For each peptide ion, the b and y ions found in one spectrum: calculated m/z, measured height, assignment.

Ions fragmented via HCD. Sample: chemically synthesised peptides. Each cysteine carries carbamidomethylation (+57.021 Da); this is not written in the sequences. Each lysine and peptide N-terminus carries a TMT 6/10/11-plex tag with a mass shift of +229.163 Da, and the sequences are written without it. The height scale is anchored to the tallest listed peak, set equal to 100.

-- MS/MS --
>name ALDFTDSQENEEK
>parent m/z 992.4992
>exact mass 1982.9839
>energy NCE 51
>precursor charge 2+
mass/charge & Rel. Int. & Ion \\
301.207 & 100.0 & b1 \\
376.276 & 17.0 & y1 \\
414.291 & 27.0 & b2 \\
505.318 & 7.0 & y2 \\
529.318 & 95.0 & b3 \\
634.361 & 2.0 & y3 \\
676.387 & 8.0 & b4 \\
748.404 & 1.0 & y4 \\
777.434 & 2.0 & b5 \\
892.461 & 10.0 & b6 \\

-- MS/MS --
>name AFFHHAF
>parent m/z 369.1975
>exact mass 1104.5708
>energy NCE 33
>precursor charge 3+
mass/charge & Rel. Int. & Ion \\
166.086 & 54.0 & y1 \\
237.123 & 5.0 & y2 \\
256.124 & 2.0 & y4++ \\
301.207 & 100.0 & b1 \\
366.705 & 5.0 & b4++ \\
374.182 & 17.0 & y3 \\
435.235 & 6.0 & b5++ \\
448.276 & 81.0 & b2 \\
470.753 & 2.0 & b6++ \\
511.241 & 6.0 & y4 \\
595.344 & 77.0 & b3 \\
732.403 & 59.0 & b4 \\

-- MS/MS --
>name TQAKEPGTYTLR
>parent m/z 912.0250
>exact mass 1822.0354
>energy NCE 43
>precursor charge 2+
mass/charge & Rel. Int. & Ion \\
175.119 & 84.0 & y1 \\
288.203 & 16.0 & y2 \\
331.218 & 49.0 & b1 \\
389.251 & 9.0 & y3 \\
459.276 & 51.0 & b2 \\
530.314 & 35.0 & b3 \\
552.314 & 10.0 & y4 \\
585.848 & 13.0 & b7++ \\
636.372 & 15.0 & b8++ \\
647.372 & 2.0 & y9++ \\
653.362 & 4.0 & y5 \\
710.383 & 4.0 & y6 \\
717.903 & 10.0 & b9++ \\
746.920 & 4.0 & y11++ \\
768.427 & 4.0 & b10++ \\
807.436 & 100.0 & y7 \\
887.571 & 22.0 & b4 \\
936.479 & 5.0 & y8 \\
1016.614 & 14.0 & b5 \\
1364.774 & 3.0 & y10 \\
1648.931 & 5.0 & b11 \\

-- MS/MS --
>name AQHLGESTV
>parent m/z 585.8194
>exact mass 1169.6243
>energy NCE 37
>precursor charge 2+
mass/charge & Rel. Int. & Ion \\
110.071 & 17.0 & H immonium \\
118.086 & 3.0 & y1 \\
219.134 & 15.0 & y2 \\
301.207 & 7.0 & b1 \\
306.166 & 3.0 & y3 \\
340.208 & 34.0 & b4++ \\
368.719 & 61.0 & b5++ \\
429.266 & 55.0 & b2 \\
433.240 & 87.0 & b6++ \\
476.756 & 28.0 & b7++ \\
527.280 & 5.0 & b8++ \\
566.325 & 100.0 & b3 \\
605.314 & 1.0 & y6 \\
679.409 & 20.0 & b4 \\
736.430 & 9.0 & b5 \\
742.373 & 1.0 & y7 \\
865.473 & 11.0 & b6 \\
952.505 & 2.0 & b7 \\

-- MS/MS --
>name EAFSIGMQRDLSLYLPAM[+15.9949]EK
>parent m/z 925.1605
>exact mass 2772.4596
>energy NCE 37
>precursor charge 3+
mass/charge & Rel. Int. & Ion \\
359.213 & 75.0 & b1 \\
376.276 & 100.0 & y1 \\
410.725 & 12.5 & y5++ \\
430.250 & 50.0 & b2 \\
467.267 & 6.2 & y6++ \\
505.318 & 43.8 & y2 \\
577.318 & 43.8 & b3 \\
625.332 & 9.4 & b9++ \\
652.354 & 6.2 & y3 \\
664.350 & 43.8 & b4 \\
682.845 & 46.9 & b10++ \\
723.391 & 6.2 & y4 \\
739.387 & 9.4 & b11++ \\
777.434 & 37.5 & b5 \\
782.903 & 34.4 & b12++ \\
820.444 & 28.1 & y5 \\
834.456 & 25.0 & b6 \\
839.445 & 53.1 & b13++ \\
840.963 & 6.2 & y12++ \\
920.977 & 75.0 & b14++ \\
965.496 & 18.8 & b7 \\
977.519 & 50.0 & b15++ \\
1026.045 & 6.2 & b16++ \\
1061.564 & 6.2 & b17++ \\
1093.555 & 6.2 & b8 \\

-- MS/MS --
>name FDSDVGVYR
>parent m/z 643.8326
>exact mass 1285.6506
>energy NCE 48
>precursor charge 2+
mass/charge & Rel. Int. & Ion \\
175.119 & 70.0 & y1 \\
338.182 & 12.0 & y2 \\
377.239 & 16.0 & b1 \\
492.266 & 32.0 & b2 \\
494.272 & 10.0 & y4 \\
579.298 & 10.0 & b3 \\
593.341 & 53.0 & y5 \\
694.325 & 100.0 & b4 \\
793.393 & 12.0 & b5 \\
795.400 & 12.0 & y7 \\
850.414 & 26.0 & b6 \\
910.427 & 3.0 & y8 \\

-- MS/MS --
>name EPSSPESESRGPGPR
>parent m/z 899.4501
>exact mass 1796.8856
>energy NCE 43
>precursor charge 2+
mass/charge & Rel. Int. & Ion \\
175.119 & 10.0 & y1 \\
272.172 & 5.0 & y2 \\
359.213 & 100.0 & b1 \\
426.246 & 13.0 & y4 \\
456.266 & 6.0 & b2 \\
471.741 & 5.0 & y9++ \\
483.267 & 32.0 & y5 \\
543.298 & 8.0 & b3 \\
584.789 & 6.0 & y11++ \\
630.330 & 16.0 & b4 \\
720.347 & 29.0 & y14++ \\
726.401 & 7.0 & y7 \\
812.394 & 4.0 & b14++ \\
856.425 & 11.0 & b6 \\
1439.687 & 6.0 & y14 \\

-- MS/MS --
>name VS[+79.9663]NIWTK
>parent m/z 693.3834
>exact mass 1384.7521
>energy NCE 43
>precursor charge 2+
mass/charge & Rel. Int. & Ion \\
329.239 & 63.0 & b1 \\
376.276 & 100.0 & y1 \\
477.323 & 82.0 & y2 \\
496.237 & 2.0 & b2 \\
610.280 & 1.0 & b3 \\
663.403 & 65.0 & y3 \\
723.364 & 3.0 & b4 \\
776.487 & 11.0 & y4 \\
890.530 & 6.0 & y5 \\

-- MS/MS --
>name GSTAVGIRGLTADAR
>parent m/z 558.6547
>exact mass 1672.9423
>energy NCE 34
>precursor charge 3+
mass/charge & Rel. Int. & Ion \\
175.119 & 6.0 & y1 \\
246.156 & 88.0 & y2 \\
475.271 & 3.0 & b3 \\
486.295 & 4.0 & b8++ \\
486.783 & 3.0 & y9++ \\
533.268 & 2.0 & y5 \\
546.308 & 6.0 & b4 \\
621.872 & 2.0 & b11++ \\
645.377 & 3.0 & b5 \\
646.352 & 1.0 & y6 \\
657.391 & 3.0 & b12++ \\
702.398 & 4.0 & b6 \\
703.373 & 5.0 & y7 \\
714.904 & 100.0 & b13++ \\
750.423 & 3.0 & b14++ \\

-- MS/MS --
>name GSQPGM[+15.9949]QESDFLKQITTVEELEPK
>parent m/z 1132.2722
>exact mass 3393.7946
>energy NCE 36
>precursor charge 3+
mass/charge & Rel. Int. & Ion \\
287.192 & 3.0 & b1 \\
374.224 & 9.0 & b2 \\
376.276 & 7.0 & y1 \\
473.328 & 93.0 & y2 \\
502.282 & 34.0 & b3 \\
602.371 & 11.0 & y3 \\
656.357 & 4.0 & b5 \\
715.455 & 9.0 & y4 \\
803.392 & 2.0 & b6 \\
844.498 & 8.0 & y5 \\
931.451 & 1.0 & b7 \\
937.056 & 4.0 & y12++ \\
940.485 & 6.0 & b13++ \\
973.540 & 18.0 & y6 \\
993.598 & 2.0 & y13++ \\
1004.514 & 5.0 & b14++ \\
1060.493 & 2.0 & b8 \\
1061.056 & 3.0 & b15++ \\
1067.132 & 9.0 & y14++ \\
1072.609 & 7.0 & y7 \\
1111.580 & 100.0 & b16++ \\
1124.646 & 2.0 & y15++ \\
1162.104 & 2.0 & b17++ \\
1168.162 & 2.0 & y16++ \\
1173.656 & 7.0 & y8 \\
1211.638 & 2.0 & b18++ \\
1232.683 & 2.0 & y17++ \\
1262.552 & 4.0 & b10 \\
1274.704 & 12.0 & y9 \\
1296.712 & 1.0 & y18++ \\
1340.681 & 2.0 & b20++ \\
1387.788 & 4.0 & y10 \\
1398.741 & 1.0 & y20++ \\
1447.267 & 1.0 & y21++ \\
1461.744 & 2.0 & b22++ \\
1515.847 & 3.0 & y11 \\

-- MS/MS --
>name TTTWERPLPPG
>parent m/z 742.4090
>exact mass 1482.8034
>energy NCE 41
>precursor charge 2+
mass/charge & Rel. Int. & Ion \\
173.092 & 56.0 & y2 \\
270.145 & 100.0 & y3 \\
331.218 & 18.0 & b1 \\
432.266 & 12.0 & b2 \\
480.282 & 1.0 & y5 \\
502.772 & 15.0 & b6++ \\
533.313 & 26.0 & b3 \\
551.298 & 6.0 & b7++ \\
607.840 & 3.0 & b8++ \\
636.383 & 13.0 & y6 \\
656.367 & 4.0 & b9++ \\
719.393 & 19.0 & b4 \\
765.425 & 3.0 & y7 \\
848.435 & 16.0 & b5 \\
951.505 & 6.0 & y8 \\
1052.552 & 5.0 & y9 \\
1153.600 & 6.0 & y10 \\

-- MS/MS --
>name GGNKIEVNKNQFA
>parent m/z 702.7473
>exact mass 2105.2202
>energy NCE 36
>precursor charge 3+
mass/charge & Rel. Int. & Ion \\
237.123 & 6.6 & y2 \\
287.192 & 11.0 & b1 \\
344.213 & 6.6 & b2 \\
408.261 & 39.6 & b4++ \\
458.256 & 9.9 & b3 \\
464.803 & 34.1 & b5++ \\
529.324 & 100.0 & b6++ \\
578.858 & 28.6 & b7++ \\
635.880 & 23.1 & b8++ \\
814.509 & 6.6 & b9++ \\
815.514 & 7.7 & b4 \\
824.993 & 5.5 & y10++ \\
836.483 & 12.1 & y5 \\
871.530 & 8.8 & b10++ \\
910.525 & 5.5 & y12++ \\
928.598 & 4.4 & b5 \\
950.526 & 18.7 & y6 \\
1049.594 & 15.4 & y7 \\
1057.641 & 9.9 & b6 \\
1156.709 & 4.4 & b7 \\
1178.637 & 12.1 & y8 \\
1291.721 & 3.3 & y9 \\

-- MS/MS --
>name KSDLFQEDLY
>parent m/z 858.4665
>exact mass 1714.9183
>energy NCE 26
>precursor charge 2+
mass/charge & Rel. Int. & Ion \\
295.165 & 1.0 & y2 \\
525.323 & 3.0 & b5++ \\
587.428 & 2.0 & b1 \\
589.353 & 9.0 & b6++ \\
653.874 & 15.0 & b7++ \\
711.387 & 100.0 & b8++ \\
767.930 & 61.0 & b9++ \\
789.487 & 6.0 & b3 \\
902.571 & 3.0 & b4 \\
927.446 & 1.0 & y7 \\
1049.640 & 4.0 & b5 \\
1177.698 & 3.0 & b6 \\
1306.741 & 2.0 & b7 \\
1421.768 & 2.0 & b8 \\

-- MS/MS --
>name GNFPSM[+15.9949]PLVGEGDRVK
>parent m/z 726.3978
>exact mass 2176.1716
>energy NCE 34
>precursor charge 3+
mass/charge & Rel. Int. & Ion \\
316.226 & 100.0 & y3++ \\
376.276 & 33.3 & y1 \\
401.235 & 33.3 & b2 \\
402.250 & 66.7 & y5++ \\
548.303 & 100.0 & b3 \\
649.885 & 66.7 & y10++ \\